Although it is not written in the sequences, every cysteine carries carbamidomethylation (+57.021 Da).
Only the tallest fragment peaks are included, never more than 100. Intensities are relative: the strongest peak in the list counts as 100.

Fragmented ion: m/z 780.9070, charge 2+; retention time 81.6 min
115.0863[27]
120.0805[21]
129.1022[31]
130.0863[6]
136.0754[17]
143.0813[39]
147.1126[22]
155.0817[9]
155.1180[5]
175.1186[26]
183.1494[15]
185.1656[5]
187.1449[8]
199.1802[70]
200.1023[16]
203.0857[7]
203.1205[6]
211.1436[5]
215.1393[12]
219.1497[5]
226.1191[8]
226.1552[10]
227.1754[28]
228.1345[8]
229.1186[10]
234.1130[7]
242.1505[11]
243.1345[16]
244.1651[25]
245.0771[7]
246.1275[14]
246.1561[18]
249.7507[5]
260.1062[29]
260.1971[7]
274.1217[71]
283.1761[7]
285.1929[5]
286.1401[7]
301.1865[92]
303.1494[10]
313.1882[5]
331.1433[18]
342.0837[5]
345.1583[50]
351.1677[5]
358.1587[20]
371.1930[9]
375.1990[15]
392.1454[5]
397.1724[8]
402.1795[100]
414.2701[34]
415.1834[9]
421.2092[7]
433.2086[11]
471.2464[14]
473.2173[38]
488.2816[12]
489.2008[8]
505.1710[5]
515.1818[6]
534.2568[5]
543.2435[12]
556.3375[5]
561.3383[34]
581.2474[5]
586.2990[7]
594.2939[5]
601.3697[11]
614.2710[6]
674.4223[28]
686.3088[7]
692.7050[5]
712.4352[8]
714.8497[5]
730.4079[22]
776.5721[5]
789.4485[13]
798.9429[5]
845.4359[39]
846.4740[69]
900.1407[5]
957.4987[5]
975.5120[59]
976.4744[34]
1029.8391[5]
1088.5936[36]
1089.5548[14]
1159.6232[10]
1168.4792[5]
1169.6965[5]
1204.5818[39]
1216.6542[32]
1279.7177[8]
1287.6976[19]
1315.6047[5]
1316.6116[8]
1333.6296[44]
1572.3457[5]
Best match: (+43.01)-VMAGALEGDIFIGPK
Certainty: fair
Lower-ranked matches: (+43.01)-VMAGALEGDLFIGPK (speculative)
Neutral mass: 1559.799 Da
Interpreted peaks under the best match: 115.0863 (a1), 120.0805 (immonium F), 129.1022 (y1-18), 130.0863 (y1-17), 143.0813 (b1), 147.1126 (y1), 155.0817 (internal-GP), 200.1023 (internal-AGA), 203.0857 (internal-MA), 215.1393 (internal-LE-28), 226.1552 (y2-18), 229.1186 (internal-DI), 242.1505 (internal-GAL), 243.1345 (internal-LE), 244.1651 (y2), 246.1275 (a2), 260.1062 (internal-MAG), 274.1217 (b2), 283.1761 (y3-18), 286.1401 (internal-GDI), 301.1865 (y3), 313.1882 (internal-AGAL), 331.1433 (internal-MAGA), 345.1583 (b3), 371.1930 (internal-GALE), 402.1795 (b4), 414.2701 (y4), 415.1834 (internal-LEGD), 433.2086 (internal-GDIF), 473.2173 (b5), 561.3383 (y5), 586.2990 (b6), 674.4223 (y6), 789.4485 (y7), 846.4740 (y8), 957.4987 (y9-18), 975.5120 (y9), 1088.5936 (y10), 1159.6232 (y11), 1216.6542 (y12), 1287.6976 (y13)

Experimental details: Sample from Homo sapiens. Peptides were produced with trypsin as the protease. Fragmentation by HCD.